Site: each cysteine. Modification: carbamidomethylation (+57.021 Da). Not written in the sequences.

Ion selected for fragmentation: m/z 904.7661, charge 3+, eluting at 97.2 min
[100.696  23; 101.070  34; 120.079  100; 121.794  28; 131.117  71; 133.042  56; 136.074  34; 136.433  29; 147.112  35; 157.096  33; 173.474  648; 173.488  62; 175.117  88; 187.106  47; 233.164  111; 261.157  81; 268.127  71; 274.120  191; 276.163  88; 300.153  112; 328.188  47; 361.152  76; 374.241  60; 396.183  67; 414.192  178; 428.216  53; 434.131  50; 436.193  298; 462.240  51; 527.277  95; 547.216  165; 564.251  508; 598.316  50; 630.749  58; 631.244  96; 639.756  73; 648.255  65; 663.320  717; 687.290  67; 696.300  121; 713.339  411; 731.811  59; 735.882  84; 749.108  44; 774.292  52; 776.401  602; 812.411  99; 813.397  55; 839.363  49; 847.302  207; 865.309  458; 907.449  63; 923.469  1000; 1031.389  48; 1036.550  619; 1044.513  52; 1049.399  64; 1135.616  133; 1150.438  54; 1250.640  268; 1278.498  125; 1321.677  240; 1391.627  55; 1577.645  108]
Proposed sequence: LCSADTGCPSTQLADVIFLVQCTR
Chance of being right: 99%
Competing matches: none close
Modified residues: only the fixed ones
Chemical formula: C113H186N32O39S3
Calculated mass: 2711.2717 Da
Error: +1.8 ppm
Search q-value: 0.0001
Taxon: Labeo rohita
Stretches of unproven order: L1-C2, A4-D5, G7-C8, P9-S10
Fragment assignments: 175.12: y1; 276.16: y2; 436.19: y3; 564.25: y4; 663.32: y5; 776.40: y6; 923.47: y7; 462.24: y7 2+; 1036.55: y8; 1135.62: y9; 1250.64: y10; 1321.68: y11; 274.12: b2; 361.15: b3; 547.22: b5; 648.26: b6; 865.31: b8; 1049.40: b10; 1150.44: b11; 1278.50: b12; 1577.65: b15; 847.30: b8-H2O; 1031.39: b10-H2O; 233.16: int IF-CO; 261.16: int IF; 300.15: int LAD; 374.24: int IFL; 414.19: int PSTQ; 434.13: int CSAD; 527.28: int PSTQL; 598.32: int PSTQLA; 101.07: imm(Q); 120.08: imm(F); 133.04: imm(C(cam))

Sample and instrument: The sample is from Labeo rohita. Experimental condition: material: intestine tissue; treatment: vehicle (PBS injection); time: 48 hours post infection. The peptides result from digestion with trypsin. Run on Orbitrap Fusion, fragmented with HCD.